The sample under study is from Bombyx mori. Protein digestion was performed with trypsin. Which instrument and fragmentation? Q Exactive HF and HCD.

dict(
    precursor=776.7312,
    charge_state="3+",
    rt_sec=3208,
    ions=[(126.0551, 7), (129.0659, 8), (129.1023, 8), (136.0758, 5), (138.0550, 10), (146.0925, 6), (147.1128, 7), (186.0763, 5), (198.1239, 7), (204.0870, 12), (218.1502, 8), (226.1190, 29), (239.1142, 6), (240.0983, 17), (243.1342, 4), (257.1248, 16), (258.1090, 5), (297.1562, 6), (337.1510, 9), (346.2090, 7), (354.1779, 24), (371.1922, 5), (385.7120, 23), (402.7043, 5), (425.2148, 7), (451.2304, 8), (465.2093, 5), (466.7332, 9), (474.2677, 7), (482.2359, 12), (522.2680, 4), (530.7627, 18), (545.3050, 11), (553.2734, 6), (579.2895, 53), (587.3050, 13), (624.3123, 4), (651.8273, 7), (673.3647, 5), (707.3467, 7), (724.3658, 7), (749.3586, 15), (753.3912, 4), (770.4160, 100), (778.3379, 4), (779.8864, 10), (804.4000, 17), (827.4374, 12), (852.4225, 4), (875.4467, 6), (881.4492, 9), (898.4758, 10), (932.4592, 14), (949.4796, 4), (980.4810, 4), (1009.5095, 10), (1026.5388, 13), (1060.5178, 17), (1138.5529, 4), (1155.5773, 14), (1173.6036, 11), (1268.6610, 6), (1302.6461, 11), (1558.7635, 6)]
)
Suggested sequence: [+57.0215]-APQPQPQQQLEQQPQAQQAK (confidence 80%)
Precursor neutral mass: 2327.172 Da
Ion assignments:
147.1128 → y1 +K
218.1502 → y2 +A
346.2090 → y3 +Q
474.2677 → y4 +Q
545.3050 → y5 +A
673.3647 → y6 +Q
770.4160 → y7 +P
385.7120 → y7 2+
898.4758 → y8 +Q
1026.5388 → y9 +Q
1155.5773 → y10 +E
1268.6610 → y11 +L
875.4467 → y15 2+
129.0659 → b1 +[+57.0215]-A
226.1190 → b2 +P
354.1779 → b3 +Q
451.2304 → b4 +P
579.2895 → b5 +Q
804.4000 → b7 +PQ
932.4592 → b8 +Q
1060.5178 → b9 +Q
1173.6036 → b10 +L
1302.6461 → b11 +E
1558.7635 → b13 +QQ
129.1023 → y1-H2O
753.3912 → y7-NH3
881.4492 → y8-NH3
1009.5095 → y9-NH3
1138.5529 → y10-NH3
337.1510 → b3-NH3
198.1239 → a2
240.0983 → internal EQ-H2O
243.1342 → internal LE
257.1248 → internal QQ
258.1090 → internal EQ
297.1562 → internal PQA
371.1922 → internal QLE
425.2148 → internal QPQA
482.2359 → internal QPQQ
553.2734 → internal PQAQQ
624.3123 → internal PQAQQA
707.3467 → internal PQPQQQ
724.3658 → internal PQQQLE